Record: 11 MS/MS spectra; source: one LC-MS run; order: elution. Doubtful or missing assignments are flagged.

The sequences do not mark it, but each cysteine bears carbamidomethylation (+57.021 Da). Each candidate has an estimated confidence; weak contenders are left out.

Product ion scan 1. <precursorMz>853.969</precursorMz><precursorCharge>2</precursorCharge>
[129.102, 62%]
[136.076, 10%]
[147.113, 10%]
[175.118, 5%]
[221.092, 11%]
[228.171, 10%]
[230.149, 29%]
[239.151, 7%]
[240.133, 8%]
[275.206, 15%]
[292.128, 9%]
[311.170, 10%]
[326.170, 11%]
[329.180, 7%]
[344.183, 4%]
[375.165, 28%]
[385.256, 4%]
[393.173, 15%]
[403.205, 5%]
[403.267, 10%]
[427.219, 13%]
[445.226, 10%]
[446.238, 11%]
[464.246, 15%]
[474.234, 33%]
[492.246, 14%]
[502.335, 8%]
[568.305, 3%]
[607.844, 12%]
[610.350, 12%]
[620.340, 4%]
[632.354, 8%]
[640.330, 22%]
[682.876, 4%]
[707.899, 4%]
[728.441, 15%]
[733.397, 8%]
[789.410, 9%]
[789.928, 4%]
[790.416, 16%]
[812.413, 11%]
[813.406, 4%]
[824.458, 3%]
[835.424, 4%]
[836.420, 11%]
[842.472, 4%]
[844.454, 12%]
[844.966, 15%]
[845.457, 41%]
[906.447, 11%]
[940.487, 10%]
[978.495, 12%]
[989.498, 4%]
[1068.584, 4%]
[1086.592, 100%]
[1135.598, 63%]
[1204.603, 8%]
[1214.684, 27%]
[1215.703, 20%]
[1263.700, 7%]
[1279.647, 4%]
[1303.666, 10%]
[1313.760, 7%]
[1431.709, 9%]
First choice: YGATVKPFNPEVQKK selected as M+1, 0.99
Share of listed intensity explained: 58%; Precursor neutral mass: 1705.923 Da (M+1 peak); Residues whose order the peaks leave open: Y1-G2, P7-F8, P10-E11
Interpreted peaks: y(1) at 147.113, y(2) at 275.206, y(3) at 403.267, y(4) at 502.335, y(6) at 728.441, y(7) at 842.472, y(9) at 1086.592, y(10) at 1214.684, y(10)++ at 607.844, y(11) at 1313.760, y(12)++ at 707.899, b(2) at 221.092, b(3) at 292.128, b(4) at 393.173, b(5) at 492.246, b(6) at 620.340, b(9) at 978.495, b(11) at 1204.603, b(12) at 1303.666, b(13) at 1431.709, y(1)-H2O at 129.102, y(3)-H2O at 385.256, y(7)-H2O at 824.458, y(9)-H2O at 1068.584, b(4)-H2O at 375.165, b(5)-H2O at 474.234, a(5) at 464.246, precursor-H2O++ at 844.454, precursor-NH3++ at 844.966, internal VK at 228.171, internal PEV at 326.170, internal GATV at 329.180, Imm-Y at 136.076

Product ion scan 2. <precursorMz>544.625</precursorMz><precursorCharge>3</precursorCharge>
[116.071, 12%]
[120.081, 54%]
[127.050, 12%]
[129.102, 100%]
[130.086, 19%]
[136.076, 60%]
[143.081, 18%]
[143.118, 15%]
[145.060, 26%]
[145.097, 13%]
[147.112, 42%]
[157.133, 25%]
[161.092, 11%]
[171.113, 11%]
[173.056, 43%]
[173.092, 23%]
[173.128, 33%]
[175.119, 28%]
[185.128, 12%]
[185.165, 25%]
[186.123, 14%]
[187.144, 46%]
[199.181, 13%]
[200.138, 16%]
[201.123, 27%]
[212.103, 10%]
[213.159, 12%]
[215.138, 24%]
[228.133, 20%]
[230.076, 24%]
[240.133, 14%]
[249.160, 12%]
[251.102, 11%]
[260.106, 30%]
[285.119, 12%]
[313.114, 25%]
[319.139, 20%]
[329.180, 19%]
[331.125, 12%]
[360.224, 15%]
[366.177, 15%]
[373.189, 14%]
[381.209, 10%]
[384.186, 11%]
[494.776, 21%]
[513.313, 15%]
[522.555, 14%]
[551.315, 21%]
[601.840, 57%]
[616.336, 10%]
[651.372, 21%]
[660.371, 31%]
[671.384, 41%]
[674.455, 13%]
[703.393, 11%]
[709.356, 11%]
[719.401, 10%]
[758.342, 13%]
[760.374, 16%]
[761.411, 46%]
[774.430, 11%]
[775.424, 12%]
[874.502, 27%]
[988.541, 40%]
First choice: ATYDHAVVATEINVK selected as M+1, 0.75; else other, 0.25
Precursor neutral mass: 1630.853 Da (M+1 peak)
Interpreted peaks: y(1) at 147.112, y(3) at 360.224, y(6) at 703.393, y(7) at 774.430, b(2) at 173.092, b(7) at 758.342, y(1)-H2O at 129.102, y(1)-NH3 at 130.086, a(2) at 145.097, Imm-Y at 136.076

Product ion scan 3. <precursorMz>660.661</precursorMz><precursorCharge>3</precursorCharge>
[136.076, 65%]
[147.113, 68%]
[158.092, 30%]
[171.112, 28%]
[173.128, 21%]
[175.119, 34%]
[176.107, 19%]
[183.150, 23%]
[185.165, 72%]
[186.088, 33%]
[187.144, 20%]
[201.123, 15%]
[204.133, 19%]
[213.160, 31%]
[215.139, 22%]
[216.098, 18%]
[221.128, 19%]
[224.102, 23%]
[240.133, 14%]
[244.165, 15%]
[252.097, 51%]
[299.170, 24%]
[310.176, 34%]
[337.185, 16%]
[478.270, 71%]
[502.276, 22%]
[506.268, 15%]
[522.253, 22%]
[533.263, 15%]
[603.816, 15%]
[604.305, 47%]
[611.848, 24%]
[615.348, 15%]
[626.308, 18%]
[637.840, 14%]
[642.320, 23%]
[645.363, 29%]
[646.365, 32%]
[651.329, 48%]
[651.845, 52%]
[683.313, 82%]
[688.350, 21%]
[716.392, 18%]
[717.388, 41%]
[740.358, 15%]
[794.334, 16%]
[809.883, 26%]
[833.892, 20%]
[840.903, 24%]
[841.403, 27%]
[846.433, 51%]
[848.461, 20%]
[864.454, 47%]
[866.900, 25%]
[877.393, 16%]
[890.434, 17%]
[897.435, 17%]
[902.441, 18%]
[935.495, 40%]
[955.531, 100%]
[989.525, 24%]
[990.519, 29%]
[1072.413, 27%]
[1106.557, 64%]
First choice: NALTTLPM[Oxidation]GGGKGGSDFDPK selected as M+1, 0.45; else other, 0.55
Precursor neutral mass: 1978.961 Da (M+1 peak)
Interpreted peaks: y(1) at 147.113, y(2) at 244.165, y(4) at 506.268, y(14)++ at 683.313, y(17)++ at 840.903, y(18)++ at 897.435, b(2) at 186.088, b(3) at 299.170, b(8)-NH3 at 841.403, a(2) at 158.092

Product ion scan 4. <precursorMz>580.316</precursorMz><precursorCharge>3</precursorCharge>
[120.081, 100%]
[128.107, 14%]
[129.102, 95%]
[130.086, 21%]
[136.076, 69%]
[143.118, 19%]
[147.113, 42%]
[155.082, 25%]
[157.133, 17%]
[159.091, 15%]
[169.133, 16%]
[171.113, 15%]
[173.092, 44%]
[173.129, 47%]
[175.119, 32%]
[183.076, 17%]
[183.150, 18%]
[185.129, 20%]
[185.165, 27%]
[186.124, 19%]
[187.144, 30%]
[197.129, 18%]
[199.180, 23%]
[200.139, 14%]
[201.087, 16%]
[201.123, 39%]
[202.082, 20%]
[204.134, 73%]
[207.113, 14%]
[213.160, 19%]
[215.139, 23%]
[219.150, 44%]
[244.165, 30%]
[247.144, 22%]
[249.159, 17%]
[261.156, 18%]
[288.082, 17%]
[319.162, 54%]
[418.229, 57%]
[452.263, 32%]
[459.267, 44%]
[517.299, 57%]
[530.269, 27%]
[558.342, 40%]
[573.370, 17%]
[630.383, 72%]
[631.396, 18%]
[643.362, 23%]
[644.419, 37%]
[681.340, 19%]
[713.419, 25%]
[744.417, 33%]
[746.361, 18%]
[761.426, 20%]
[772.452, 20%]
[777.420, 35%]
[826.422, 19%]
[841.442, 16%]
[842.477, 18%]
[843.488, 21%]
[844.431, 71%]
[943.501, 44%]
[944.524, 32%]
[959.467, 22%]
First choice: EAPLHISNVM[Oxidation]LVVDGK selected as M+1, 0.99
Share of listed intensity explained: 42%; Precursor neutral mass: 1737.926 Da (M+1 peak); Residues whose order the peaks leave open: E1-A2, P3-V9
Interpreted peaks: y(1) at 147.113, y(2) at 204.134, y(3) at 319.162, y(4) at 418.229, y(5) at 517.299, y(6) at 630.383, y(7) at 777.420, b(2) at 201.087, y(1)-H2O at 129.102, y(1)-NH3 at 130.086, y(2)-H2O at 186.124, y(7)-CH4SO at 713.419, b(2)-H2O at 183.076, b(5)-H2O at 530.269, b(6)-H2O at 643.362, b(8)-H2O at 844.431, b(9)-H2O at 943.501, a(2) at 173.092, internal VM[Oxidation]LV at 459.267

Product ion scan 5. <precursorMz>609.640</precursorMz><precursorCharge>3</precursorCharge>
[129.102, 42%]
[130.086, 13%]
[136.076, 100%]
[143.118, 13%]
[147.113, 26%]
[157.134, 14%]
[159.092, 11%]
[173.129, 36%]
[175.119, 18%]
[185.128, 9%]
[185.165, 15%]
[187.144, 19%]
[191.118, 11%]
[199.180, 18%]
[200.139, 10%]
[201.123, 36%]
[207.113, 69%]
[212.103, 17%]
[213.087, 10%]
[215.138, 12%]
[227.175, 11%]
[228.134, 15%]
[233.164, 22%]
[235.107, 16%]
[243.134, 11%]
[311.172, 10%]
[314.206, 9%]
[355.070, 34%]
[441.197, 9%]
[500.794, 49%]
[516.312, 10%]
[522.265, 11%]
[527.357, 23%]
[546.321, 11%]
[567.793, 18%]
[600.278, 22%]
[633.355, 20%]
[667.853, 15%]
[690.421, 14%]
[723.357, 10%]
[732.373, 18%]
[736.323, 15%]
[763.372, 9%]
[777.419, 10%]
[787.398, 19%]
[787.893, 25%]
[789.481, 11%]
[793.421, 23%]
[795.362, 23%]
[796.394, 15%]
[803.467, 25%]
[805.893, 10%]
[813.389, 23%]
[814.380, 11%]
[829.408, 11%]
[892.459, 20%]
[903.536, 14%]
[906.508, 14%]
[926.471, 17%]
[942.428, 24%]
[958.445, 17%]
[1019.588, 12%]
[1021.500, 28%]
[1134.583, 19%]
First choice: AYQETVLEDMETLRK selected as M+1, 0.99
Share of listed intensity explained: 38%; Precursor neutral mass: 1825.898 Da (M+1 peak); Residues whose order the peaks leave open: A1-Y2, T5-V6, M10-R14
Interpreted peaks: y(1) at 147.113, y(6) at 777.419, y(7) at 892.459, y(8) at 1021.500, y(9) at 1134.583, y(9)++ at 567.793, y(11)++ at 667.853, y(12)++ at 732.373, y(13)++ at 796.394, b(2) at 235.107, y(1)-H2O at 129.102, y(1)-NH3 at 130.086, y(3)-NH3++ at 200.139, y(13)-NH3++ at 787.893, b(7)-H2O at 787.398, a(2) at 207.113, internal TVL at 314.206, Imm-Y at 136.076

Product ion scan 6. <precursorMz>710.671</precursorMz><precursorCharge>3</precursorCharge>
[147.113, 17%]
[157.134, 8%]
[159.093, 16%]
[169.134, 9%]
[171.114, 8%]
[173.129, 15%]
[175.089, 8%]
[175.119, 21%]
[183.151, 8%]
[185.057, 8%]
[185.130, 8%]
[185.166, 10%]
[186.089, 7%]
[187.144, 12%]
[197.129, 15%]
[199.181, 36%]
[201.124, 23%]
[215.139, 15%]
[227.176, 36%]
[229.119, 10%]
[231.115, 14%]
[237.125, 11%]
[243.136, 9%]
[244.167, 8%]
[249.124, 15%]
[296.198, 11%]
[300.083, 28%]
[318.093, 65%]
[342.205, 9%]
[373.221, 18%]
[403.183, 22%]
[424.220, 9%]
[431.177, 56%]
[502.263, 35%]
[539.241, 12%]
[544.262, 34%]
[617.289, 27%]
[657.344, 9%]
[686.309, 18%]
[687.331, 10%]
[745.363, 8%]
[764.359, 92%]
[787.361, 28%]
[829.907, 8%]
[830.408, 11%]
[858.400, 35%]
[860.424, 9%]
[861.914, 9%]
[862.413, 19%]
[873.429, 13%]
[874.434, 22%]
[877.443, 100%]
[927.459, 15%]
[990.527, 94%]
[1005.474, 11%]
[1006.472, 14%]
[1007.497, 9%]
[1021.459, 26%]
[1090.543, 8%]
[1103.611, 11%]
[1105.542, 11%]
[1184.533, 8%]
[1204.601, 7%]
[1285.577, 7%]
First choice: LLMNSDAVTYYATFDNYK selected as M+1, 0.99
Share of listed intensity explained: 20%; Precursor neutral mass: 2128.991 Da (M+1 peak); Residues whose order the peaks leave open: M3-A7, N16-Y17
Interpreted peaks: y(1) at 147.113, y(3) at 424.220, y(4) at 539.241, y(5) at 686.309, y(6) at 787.361, y(7) at 858.400, y(8) at 1021.459, y(9) at 1184.533, y(10) at 1285.577, b(2) at 227.176, b(7) at 745.363, b(9)-H2O at 927.459, b(10)-H2O at 1090.543, a(2) at 199.181

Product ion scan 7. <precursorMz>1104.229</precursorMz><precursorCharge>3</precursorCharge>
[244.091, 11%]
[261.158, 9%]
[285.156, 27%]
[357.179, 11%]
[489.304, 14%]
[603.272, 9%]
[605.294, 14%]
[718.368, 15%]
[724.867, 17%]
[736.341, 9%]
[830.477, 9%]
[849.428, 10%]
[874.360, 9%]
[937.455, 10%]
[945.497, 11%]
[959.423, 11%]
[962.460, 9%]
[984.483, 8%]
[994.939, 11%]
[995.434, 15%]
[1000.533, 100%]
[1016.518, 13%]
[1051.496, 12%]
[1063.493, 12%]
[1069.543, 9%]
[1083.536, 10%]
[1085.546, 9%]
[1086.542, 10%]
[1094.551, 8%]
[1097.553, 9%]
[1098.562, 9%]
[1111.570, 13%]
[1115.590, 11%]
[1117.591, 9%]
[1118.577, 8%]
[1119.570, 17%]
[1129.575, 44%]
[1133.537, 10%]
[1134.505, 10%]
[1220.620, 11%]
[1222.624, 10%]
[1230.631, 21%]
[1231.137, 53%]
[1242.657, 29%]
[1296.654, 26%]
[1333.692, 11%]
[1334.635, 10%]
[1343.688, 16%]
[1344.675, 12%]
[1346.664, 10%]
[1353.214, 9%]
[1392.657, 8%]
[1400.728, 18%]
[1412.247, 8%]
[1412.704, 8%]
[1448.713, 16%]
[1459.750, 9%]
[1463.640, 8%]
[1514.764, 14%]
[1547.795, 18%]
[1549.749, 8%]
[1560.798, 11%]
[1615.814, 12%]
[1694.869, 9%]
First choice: VGQVTDYDKLTLDVFTNGTLEPDEAVSLAAK selected as M+1, 0.90
Share of listed intensity explained: 40%; Precursor neutral mass: 3309.665 Da (M+1 peak); Residues whose order the peaks leave open: V1-Q3, V4-L10, G18-T19, P22-V26, S27-K31
Interpreted peaks: y(5) at 489.304, y(10) at 1000.533, y(11) at 1129.575, y(12) at 1242.657, y(14) at 1400.728, y(15) at 1514.764, y(16) at 1615.814, b(3) at 285.156, b(10) at 1119.570, b(11) at 1220.620, b(12) at 1333.692, b(13) at 1448.713, b(13)++ at 724.867, b(14) at 1547.795, b(15) at 1694.869, y(11)-H2O at 1111.570

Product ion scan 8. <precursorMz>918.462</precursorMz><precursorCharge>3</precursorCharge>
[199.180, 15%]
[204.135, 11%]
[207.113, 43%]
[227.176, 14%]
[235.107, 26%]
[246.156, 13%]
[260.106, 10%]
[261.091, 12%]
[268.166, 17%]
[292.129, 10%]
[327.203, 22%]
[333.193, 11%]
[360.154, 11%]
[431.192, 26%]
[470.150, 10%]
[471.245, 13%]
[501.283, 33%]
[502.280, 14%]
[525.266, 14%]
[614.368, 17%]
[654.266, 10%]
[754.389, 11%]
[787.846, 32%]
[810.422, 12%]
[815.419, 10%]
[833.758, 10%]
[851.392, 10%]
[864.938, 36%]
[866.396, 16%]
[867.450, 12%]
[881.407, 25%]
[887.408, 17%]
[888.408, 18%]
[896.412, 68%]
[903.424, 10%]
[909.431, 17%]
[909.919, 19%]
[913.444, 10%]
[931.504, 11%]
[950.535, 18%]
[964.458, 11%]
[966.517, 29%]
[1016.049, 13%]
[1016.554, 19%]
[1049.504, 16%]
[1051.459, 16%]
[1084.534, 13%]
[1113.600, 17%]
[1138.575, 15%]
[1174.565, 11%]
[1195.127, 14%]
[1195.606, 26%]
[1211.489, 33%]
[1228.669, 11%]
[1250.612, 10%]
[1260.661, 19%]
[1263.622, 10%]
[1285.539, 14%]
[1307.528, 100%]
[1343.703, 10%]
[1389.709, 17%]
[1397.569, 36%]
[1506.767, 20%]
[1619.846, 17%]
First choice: AYQNDEVAQIIYDASNKVDLPAWK selected as M+2, 0.90; else AYQN[Deamidated]DEVAQIIYDASNKVDLPAWK selected as M+1, 0.05
Share of listed intensity explained: 23%; Precursor neutral mass: 2752.364 Da (M+2 peak); Residues whose order the peaks leave open: A1-Y2, Q3-E6, A8-I10, A14-D19, W23-K24
Interpreted peaks, taking the likeliest candidate: y(2) at 333.193, y(4) at 501.283, y(5) at 614.368, y(11) at 1228.669, y(12) at 1343.703, y(13) at 1506.767, y(14) at 1619.846, y(14)++ at 810.422, y(17)++ at 966.517, y(18)++ at 1016.049, b(2) at 235.107, b(21)++ at 1174.565, y(22)-NH3++ at 1250.612, a(2) at 207.113, y(18)++ 13C at 1016.554

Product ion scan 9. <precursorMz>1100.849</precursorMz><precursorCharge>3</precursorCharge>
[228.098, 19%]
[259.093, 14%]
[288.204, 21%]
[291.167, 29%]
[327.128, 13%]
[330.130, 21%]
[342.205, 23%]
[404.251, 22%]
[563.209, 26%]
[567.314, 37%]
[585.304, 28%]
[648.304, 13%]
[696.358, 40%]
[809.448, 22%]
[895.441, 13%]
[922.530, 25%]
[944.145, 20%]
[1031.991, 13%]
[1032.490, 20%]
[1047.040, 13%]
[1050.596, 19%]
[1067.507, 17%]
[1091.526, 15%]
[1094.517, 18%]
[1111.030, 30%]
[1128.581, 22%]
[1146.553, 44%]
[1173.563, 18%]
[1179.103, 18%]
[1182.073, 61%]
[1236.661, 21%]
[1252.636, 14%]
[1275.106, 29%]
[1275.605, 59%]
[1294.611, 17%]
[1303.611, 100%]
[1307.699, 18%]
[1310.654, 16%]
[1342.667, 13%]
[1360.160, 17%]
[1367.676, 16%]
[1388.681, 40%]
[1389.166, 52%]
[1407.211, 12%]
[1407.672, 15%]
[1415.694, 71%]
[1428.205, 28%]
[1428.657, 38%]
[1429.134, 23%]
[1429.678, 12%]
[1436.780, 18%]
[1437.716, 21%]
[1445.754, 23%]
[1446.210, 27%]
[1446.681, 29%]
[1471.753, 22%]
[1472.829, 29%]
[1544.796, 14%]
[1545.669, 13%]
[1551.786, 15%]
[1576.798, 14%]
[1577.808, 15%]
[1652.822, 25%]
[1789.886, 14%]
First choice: ASSYNGLGWAASASGEHTDEAWQLIEYLGSK selected as M+2, 0.65; else ASSYN[Deamidated]GLGWAASASGEHTDEAWQLIEYLGSK selected as M+1, 0.30
Precursor neutral mass: 3299.525 Da (M+2 peak)
Interpreted peaks, taking the likeliest candidate: y(3) at 291.167, y(4) at 404.251, y(5) at 567.314, y(6) at 696.358, y(7) at 809.448, y(8) at 922.530, y(9) at 1050.596, y(10) at 1236.661, y(11) at 1307.699, y(13) at 1551.786, y(14) at 1652.822, y(15) at 1789.886, y(15)++ at 895.441, y(18)++ at 1031.991, y(19)++ at 1067.507, y(20)++ at 1111.030, y(21)++ at 1146.553, y(22)++ at 1182.073, y(23)++ at 1275.106, y(24)++ at 1303.611, y(25)++ at 1360.160, y(26)++ at 1388.681, y(22)-NH3++ at 1173.563, y(24)-H2O++ at 1294.611, b(3)-H2O at 228.098, b(6)-NH3 at 563.209, precursor-NH3+++ at 1094.517, y(18)++ 13C at 1032.490, y(23)++ 13C at 1275.605

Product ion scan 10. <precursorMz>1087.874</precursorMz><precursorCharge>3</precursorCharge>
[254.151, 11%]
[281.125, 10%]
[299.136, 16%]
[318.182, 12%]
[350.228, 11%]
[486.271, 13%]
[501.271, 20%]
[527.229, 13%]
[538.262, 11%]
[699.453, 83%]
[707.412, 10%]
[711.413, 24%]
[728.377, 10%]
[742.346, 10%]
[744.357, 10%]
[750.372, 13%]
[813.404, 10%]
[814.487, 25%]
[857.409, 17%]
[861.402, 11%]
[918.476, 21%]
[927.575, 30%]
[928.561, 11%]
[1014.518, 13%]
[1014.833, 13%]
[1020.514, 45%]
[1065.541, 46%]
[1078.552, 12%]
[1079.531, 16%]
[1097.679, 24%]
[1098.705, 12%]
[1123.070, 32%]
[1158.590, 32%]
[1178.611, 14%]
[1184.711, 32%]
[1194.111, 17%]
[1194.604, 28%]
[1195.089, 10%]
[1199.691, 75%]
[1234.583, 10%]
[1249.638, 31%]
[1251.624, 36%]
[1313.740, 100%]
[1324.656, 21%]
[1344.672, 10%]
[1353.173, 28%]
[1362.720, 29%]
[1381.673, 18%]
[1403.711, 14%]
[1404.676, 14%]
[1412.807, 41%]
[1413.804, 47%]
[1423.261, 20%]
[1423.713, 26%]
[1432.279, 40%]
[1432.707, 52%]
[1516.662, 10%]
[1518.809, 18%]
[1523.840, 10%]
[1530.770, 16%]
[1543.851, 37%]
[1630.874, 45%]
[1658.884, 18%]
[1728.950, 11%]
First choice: NSPVGTGFNAAN[Deamidated]GEWVDMVESGIIDPVKVTR selected as M+1, 0.90
Share of listed intensity explained: 53%; Precursor neutral mass: 3260.600 Da (M+1 peak); Residues whose order the peaks leave open: N1-S2, V4-G5, F8-N9, G13-V16, G22-I23, P26-R31
Interpreted peaks: y(6) at 699.453, y(6)++ at 350.228, y(7) at 814.487, y(8) at 927.575, y(10) at 1097.679, y(11) at 1184.711, y(12) at 1313.740, y(13) at 1412.807, y(14) at 1543.851, y(15) at 1658.884, y(19)++ at 1065.541, y(20)++ at 1123.070, y(21)++ at 1158.590, y(22)++ at 1194.111, y(24)++ at 1324.656, y(25)++ at 1353.173, y(26)++ at 1403.711, y(29)+++ at 1020.514, b(3) at 299.136, y(25)-NH3++ at 1344.672, y(27)-NH3++ at 1423.713, b(3)-H2O at 281.125, b(6)-H2O at 538.262, b(8)-H2O at 742.346, internal PVG at 254.151, y(22)++ 13C at 1194.604, y(13) 13C at 1413.804

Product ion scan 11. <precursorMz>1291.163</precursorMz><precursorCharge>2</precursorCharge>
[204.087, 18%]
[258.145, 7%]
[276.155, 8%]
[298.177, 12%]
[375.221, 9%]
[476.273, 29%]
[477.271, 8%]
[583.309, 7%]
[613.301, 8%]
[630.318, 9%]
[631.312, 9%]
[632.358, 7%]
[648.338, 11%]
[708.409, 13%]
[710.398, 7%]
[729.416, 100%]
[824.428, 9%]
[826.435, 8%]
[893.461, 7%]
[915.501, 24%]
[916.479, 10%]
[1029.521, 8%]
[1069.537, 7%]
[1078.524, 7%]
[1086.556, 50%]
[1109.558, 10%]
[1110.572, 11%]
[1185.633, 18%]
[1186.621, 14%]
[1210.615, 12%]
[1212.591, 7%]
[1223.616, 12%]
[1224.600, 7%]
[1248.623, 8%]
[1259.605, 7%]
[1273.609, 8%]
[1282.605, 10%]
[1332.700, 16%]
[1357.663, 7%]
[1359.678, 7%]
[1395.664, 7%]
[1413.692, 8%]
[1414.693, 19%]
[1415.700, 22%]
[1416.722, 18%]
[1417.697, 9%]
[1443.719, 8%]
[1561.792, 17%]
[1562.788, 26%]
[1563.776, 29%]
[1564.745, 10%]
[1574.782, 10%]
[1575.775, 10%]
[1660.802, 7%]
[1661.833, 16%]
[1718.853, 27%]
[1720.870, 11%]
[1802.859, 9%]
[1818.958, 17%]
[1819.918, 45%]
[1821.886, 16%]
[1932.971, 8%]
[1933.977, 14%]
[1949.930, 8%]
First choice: TTLFNALTGSNQFVGNWPGVTVEK selected as M+1, 0.90
Share of listed intensity explained: 54%; Precursor neutral mass: 2580.311 Da (M+1 peak); Residues whose order the peaks leave open: T1-A6, N11-Q12, G19-V20, E23-K24
Interpreted peaks: y(2) at 276.155, y(3) at 375.221, y(4) at 476.273, y(6) at 632.358, y(7) at 729.416, y(8) at 915.501, y(9) at 1029.521, y(10) at 1086.556, y(11) at 1185.633, y(12) at 1332.700, y(14) at 1574.782, y(15) at 1661.833, y(16) at 1718.853, y(17) at 1819.918, y(18) at 1932.971, b(6) at 648.338, b(12) at 1248.623, b(13) at 1395.664, y(2)-H2O at 258.145, y(10)-NH3 at 1069.537, y(13)-NH3 at 1443.719, y(17)-NH3 at 1802.859, b(3)-H2O at 298.177, b(6)-H2O at 630.318, b(6)-NH3 at 631.312, internal PGVTVE at 583.309, y(14) 13C at 1575.775, y(18) 13C at 1933.977

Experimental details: Cleaved with trypsin.